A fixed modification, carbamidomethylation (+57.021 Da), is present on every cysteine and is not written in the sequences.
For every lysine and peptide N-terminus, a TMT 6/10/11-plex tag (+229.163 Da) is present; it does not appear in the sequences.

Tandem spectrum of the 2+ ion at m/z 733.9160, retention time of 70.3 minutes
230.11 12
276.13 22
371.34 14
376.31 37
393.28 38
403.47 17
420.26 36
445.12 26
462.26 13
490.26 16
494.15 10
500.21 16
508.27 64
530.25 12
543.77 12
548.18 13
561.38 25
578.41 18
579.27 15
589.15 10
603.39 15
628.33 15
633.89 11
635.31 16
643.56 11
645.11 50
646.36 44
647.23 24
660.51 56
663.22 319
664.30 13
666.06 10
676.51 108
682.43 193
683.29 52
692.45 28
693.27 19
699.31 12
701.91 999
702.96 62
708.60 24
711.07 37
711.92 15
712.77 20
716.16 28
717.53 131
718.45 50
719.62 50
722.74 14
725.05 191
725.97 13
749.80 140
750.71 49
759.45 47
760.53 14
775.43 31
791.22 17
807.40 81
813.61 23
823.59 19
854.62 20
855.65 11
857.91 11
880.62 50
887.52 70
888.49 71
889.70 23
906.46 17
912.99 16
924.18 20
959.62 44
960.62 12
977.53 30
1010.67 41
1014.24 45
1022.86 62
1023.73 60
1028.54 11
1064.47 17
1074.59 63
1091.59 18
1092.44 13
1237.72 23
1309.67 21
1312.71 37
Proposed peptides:
#1 YDALDVANK - very high, 99%
Theoretical neutral mass: 1465.8182 Da | Precursor mass error: -0.5 ppm | Share of listed intensity explained: 14% | Source protein: Large ribosomal subunit protein uL23 (RPL23A, P62750) | Protein positions: 144-152 | Termini: one end was not made by the enzyme | Order not shown by the fragments: A3-L4
Peak labels: 376.31 (y1) | 561.38 (y3) | 660.51 (y4) | 775.43 (y5) | 393.28 (b1) | 508.27 (b2) | 692.45 (b4) | 807.40 (b5) | 977.53 (b7) | 725.05 (prec-H2O++)

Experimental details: organism=Homo sapiens. Recorded for this sample: fraction: 2. The protease used was trypsin. The instrument was Orbitrap Fusion Lumos, and the fragmentation method was CID. The fragment scans are low resolution (about ±0.5 m/z).